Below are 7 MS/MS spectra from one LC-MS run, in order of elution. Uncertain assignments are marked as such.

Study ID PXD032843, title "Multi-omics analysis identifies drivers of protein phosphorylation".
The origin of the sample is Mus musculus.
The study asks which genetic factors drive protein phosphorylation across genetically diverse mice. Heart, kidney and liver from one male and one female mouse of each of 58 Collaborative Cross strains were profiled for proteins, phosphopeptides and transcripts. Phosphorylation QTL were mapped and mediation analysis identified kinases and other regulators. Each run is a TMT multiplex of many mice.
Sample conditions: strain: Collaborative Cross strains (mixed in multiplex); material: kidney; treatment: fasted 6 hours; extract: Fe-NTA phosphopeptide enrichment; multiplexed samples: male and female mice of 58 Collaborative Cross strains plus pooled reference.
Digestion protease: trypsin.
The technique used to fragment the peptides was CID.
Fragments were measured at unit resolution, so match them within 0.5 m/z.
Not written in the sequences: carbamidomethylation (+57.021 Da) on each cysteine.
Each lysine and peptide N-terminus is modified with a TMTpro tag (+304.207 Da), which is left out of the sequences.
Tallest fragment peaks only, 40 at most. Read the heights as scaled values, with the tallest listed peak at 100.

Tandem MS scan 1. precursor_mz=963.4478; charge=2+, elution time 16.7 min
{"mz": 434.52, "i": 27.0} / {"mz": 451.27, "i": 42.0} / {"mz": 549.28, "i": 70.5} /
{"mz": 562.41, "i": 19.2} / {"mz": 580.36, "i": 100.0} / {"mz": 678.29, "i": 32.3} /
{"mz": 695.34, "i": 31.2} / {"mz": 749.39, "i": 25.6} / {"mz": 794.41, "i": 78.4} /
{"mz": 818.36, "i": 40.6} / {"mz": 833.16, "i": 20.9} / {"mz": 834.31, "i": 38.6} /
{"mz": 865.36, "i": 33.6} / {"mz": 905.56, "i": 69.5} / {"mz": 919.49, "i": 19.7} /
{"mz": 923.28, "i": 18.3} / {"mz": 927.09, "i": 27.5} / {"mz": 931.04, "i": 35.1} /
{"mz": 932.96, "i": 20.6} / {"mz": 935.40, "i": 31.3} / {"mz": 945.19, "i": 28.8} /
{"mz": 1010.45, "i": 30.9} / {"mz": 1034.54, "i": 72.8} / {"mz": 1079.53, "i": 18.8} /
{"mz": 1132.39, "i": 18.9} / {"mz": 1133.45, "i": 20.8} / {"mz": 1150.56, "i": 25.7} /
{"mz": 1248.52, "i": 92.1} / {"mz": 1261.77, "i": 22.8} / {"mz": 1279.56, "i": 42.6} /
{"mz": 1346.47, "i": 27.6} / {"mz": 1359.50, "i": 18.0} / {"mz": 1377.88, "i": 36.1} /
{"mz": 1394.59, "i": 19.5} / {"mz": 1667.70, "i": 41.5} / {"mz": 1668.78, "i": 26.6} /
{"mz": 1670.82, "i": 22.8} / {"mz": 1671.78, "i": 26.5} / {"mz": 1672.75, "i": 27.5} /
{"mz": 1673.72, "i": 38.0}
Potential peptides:
1) EDEAS(ph)TDVDEK, 0.95
2) EDEAST(ph)DVDEK, 0.05
The doubt is over which residue is modified.
Theoretical neutral mass: 1924.8800 Da; Precursor mass error: +0.5 ppm; Intensity explained: 57%; Taxon: Mus musculus
Annotation (best match): 451.27: y1, 549.28: b2, 580.36: y2, 678.29: b3, 695.34: y3, 749.39: b4, 794.41: y4, 818.36: b5-H3PO4, 919.49: b6-H3PO4, 1010.45: y6, 1034.54: b7-H3PO4, 1079.53: y7-H3PO4, 1132.39: b7, 1133.45: b8-H3PO4, 1150.56: y8-H3PO4, 1248.52: y8, 1279.56: y9-H3PO4, 1346.47: b9, 1359.50: y9-H2O, 1394.59: y10-H3PO4

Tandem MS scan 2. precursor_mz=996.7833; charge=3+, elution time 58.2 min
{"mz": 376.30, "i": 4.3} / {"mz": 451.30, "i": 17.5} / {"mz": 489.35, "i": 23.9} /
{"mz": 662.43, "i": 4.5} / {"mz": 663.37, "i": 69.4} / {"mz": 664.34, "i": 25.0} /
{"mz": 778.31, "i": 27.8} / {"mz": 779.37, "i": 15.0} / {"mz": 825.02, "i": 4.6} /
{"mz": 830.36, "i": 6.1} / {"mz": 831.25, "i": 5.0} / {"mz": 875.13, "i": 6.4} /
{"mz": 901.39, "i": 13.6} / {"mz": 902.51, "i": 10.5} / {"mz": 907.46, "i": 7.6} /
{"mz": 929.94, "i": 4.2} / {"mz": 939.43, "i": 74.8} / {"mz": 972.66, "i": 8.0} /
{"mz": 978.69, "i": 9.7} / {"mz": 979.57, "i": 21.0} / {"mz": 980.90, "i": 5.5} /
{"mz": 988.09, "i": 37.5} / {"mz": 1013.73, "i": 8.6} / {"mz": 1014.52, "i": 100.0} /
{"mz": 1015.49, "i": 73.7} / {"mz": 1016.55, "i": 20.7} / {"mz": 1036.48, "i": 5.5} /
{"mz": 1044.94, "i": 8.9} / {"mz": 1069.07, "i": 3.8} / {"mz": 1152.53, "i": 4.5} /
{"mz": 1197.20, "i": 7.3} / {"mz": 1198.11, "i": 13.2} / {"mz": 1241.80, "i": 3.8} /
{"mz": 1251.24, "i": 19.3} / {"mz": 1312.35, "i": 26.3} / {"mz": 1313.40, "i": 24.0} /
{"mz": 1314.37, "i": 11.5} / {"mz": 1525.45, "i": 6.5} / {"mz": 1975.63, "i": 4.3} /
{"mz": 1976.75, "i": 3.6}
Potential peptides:
1) AIPEDAIPEES(ph)GDEDEEDPDK, 0.99
Theoretical neutral mass: 2987.3306 Da; Precursor mass error: -0.8 ppm; Intensity explained: 71%; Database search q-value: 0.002; Taxon: Mus musculus
Annotation: 376.30: b1, 451.30: y1, 489.35: b2, 663.37: y3, 664.34: y3 iso1, 778.31: y4, 779.37: y4 iso1, 830.36: b5, 875.13: y12(2+), 901.39: b6, 907.46: y5, 939.43: y13(2+), 979.57: y14-NH3(2+), 988.09: y14(2+), 1014.52: b7, 1015.49: b7 iso1, 1036.48: y6

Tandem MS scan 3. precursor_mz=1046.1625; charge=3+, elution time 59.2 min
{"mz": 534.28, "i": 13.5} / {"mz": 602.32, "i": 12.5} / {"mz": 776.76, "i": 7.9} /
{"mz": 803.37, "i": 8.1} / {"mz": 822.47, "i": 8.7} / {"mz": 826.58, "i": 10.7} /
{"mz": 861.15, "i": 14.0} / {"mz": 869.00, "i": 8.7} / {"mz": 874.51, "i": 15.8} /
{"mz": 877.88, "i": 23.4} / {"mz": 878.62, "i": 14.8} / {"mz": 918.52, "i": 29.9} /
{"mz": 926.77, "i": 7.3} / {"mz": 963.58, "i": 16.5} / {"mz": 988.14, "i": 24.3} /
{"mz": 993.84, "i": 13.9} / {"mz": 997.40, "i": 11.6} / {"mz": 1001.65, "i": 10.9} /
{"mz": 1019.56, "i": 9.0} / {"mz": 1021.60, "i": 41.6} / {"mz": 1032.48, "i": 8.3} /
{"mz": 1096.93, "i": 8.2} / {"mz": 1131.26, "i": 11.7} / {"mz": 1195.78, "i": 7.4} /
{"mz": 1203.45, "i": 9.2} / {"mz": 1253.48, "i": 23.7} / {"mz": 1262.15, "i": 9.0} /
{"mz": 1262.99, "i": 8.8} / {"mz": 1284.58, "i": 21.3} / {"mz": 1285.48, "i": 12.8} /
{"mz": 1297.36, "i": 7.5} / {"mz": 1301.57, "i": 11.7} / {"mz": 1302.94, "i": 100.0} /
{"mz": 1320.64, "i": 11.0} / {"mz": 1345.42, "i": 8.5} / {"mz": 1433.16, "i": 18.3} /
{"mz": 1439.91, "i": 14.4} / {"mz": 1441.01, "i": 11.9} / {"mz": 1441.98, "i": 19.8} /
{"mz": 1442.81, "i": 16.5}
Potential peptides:
1) PLAGQEAVVDLHADDSRIS(ph)EDETER, 0.45
2) PLAGQEAVVDLHADDS(ph)RISEDETER, 0.35
3) PLAGQEAVVDLHADDSRISEDET(ph)ER, 0.10
The doubt is over which residue is modified.
Taxon: Mus musculus
Annotation (best match): 534.28: y4, 602.32: y10-H3PO4(2+), 803.37: b13(2+), 861.15: b14(2+), 877.88: y15-H3PO4(2+), 926.77: y15(2+), 1096.93: b18(2+), 1131.26: b19-H3PO4(2+), 1195.78: b20-H3PO4(2+), 1203.45: y10-H3PO4, 1253.48: b21-H3PO4(2+), 1284.58: b10 or y10-NH3, 1301.57: y10, 1302.94: y23-H2O(2+) or y23-NH3(2+)

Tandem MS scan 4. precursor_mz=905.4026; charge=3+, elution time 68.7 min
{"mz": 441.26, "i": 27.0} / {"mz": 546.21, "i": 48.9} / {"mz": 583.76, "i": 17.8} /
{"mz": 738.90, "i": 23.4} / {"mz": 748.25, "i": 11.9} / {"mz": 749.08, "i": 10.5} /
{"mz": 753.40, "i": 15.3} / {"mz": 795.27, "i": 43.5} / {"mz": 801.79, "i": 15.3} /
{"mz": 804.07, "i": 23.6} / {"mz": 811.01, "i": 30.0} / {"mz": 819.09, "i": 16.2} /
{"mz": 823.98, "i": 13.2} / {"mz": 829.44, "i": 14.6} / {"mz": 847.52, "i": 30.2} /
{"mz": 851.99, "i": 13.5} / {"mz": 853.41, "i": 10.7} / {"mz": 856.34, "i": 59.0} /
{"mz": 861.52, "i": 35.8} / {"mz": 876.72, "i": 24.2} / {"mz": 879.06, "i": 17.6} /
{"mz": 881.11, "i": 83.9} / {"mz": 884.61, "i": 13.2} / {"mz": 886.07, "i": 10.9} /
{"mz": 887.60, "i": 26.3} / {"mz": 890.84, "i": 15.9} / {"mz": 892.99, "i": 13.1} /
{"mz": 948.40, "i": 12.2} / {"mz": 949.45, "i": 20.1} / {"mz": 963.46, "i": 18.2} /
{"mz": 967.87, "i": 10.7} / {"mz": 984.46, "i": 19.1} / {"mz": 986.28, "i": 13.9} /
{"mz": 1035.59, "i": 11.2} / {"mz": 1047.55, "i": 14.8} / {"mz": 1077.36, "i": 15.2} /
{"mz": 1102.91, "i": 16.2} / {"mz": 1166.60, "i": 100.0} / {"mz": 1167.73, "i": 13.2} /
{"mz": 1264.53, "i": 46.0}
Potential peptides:
1) DNLTLWTSDTQGDEAEAGEGGEN(deam), 0.40
2) DNLTLWTSDTQGDEAEAGEGGEN at M+1, 0.05
3) something else, 0.55
Either deamidation, or the instrument picked a heavier isotope.
Annotation (best match): 546.21: y6-NH3, 748.25: b4, 819.09: b12(2+), 861.52: b5, 876.72: b13(2+), 963.46: y10, 1047.55: b6

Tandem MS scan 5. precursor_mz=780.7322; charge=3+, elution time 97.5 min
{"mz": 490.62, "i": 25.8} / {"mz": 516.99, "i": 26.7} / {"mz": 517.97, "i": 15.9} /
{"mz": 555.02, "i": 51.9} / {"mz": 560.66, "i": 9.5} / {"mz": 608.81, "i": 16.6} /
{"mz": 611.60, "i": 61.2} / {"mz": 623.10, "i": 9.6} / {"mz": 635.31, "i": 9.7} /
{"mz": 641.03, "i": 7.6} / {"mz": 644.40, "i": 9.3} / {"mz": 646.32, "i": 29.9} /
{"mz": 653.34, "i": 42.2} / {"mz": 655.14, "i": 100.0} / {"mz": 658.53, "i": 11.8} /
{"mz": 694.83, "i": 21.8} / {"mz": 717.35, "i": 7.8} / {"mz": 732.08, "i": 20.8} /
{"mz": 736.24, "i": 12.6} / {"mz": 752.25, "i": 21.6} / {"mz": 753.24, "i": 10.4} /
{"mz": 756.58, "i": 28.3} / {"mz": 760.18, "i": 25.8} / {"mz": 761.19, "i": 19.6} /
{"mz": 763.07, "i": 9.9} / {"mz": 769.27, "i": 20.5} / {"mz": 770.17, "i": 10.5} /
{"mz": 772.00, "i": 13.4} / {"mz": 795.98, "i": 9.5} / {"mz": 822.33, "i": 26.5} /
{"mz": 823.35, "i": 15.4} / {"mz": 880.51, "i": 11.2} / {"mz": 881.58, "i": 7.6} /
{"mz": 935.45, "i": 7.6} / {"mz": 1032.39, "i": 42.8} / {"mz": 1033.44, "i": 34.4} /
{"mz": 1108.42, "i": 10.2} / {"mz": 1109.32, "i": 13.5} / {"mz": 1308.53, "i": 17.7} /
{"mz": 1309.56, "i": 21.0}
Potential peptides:
1) PSLDYVELSPLAPSS(ph)PQR, 0.65
2) PSLDYVELSPLAPS(ph)SPQR, 0.25
The doubt is over which residue is modified.
Taxon: Mus musculus
Annotation (best match): 516.99: y9(2+), 555.02: b7(2+), 560.66: y10(2+), 611.60: b8(2+), 653.34: y6-H3PO4, 655.14: b9(2+), 717.35: b4, 760.18: b11(2+), 822.33: y7, 823.35: y7 iso1, 880.51: b5, 881.58: b5 iso1, 935.45: y8, 1032.39: y9, 1033.44: y9 iso1, 1108.42: b7, 1308.53: b9

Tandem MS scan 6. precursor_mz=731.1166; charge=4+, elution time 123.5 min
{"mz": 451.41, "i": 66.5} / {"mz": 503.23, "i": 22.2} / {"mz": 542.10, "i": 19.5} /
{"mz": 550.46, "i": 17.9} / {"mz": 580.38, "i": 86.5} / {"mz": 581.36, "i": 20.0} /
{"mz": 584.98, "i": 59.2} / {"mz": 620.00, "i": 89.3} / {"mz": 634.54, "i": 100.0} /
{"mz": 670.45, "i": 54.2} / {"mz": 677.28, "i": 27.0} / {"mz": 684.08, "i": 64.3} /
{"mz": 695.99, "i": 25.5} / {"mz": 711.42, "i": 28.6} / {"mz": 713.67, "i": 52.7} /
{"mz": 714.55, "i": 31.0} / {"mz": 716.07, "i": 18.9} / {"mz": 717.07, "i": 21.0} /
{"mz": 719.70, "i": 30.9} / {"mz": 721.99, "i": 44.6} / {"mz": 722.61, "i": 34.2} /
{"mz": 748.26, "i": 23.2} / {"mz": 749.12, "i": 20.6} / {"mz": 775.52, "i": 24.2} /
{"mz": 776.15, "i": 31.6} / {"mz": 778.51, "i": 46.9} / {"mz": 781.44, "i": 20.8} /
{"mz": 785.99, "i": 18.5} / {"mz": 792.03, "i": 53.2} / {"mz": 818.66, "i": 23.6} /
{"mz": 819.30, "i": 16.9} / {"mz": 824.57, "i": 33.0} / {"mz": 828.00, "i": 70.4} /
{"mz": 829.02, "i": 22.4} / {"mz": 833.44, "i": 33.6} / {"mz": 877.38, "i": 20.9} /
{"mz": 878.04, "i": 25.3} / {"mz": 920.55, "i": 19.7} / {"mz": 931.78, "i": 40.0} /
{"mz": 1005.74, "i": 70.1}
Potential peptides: no peptide assigned

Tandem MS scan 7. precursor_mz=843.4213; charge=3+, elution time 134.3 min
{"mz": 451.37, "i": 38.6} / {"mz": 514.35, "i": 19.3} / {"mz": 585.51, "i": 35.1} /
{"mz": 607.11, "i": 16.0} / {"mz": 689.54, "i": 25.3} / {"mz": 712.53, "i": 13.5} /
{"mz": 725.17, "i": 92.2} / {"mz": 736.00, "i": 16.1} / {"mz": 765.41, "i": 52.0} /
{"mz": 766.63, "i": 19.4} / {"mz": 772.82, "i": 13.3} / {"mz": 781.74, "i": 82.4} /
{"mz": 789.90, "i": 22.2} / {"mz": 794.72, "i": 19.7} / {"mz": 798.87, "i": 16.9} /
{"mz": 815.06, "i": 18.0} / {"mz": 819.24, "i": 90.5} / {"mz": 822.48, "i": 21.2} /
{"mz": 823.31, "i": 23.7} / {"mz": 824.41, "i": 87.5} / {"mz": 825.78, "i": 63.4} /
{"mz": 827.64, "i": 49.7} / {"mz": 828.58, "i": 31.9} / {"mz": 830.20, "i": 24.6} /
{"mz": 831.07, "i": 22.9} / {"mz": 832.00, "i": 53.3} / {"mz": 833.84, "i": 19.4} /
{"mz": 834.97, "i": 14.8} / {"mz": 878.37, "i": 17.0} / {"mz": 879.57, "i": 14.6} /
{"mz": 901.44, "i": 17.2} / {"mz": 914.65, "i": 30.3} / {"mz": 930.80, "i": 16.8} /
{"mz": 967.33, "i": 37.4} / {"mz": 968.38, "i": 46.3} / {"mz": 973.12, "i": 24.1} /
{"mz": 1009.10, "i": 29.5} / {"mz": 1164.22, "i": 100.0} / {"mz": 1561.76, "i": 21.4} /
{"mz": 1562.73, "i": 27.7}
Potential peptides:
1) GSGS(ph)VDETLFALPAASEPVIPS, 0.30
2) GS(ph)GSVDETLFALPAASEPVIPS, 0.20
3) GSGSVDET(ph)LFALPAASEPVIPS, 0.05
4) something else, 0.45
The doubt is over which residue is modified.
Annotation (best match): 689.54: b10(2+), 725.17: b11(2+), 781.74: b12(2+), 830.20: b13(2+), 901.44: b15(2+), 967.33: y10, 1009.10: b17(2+), 1561.76: b12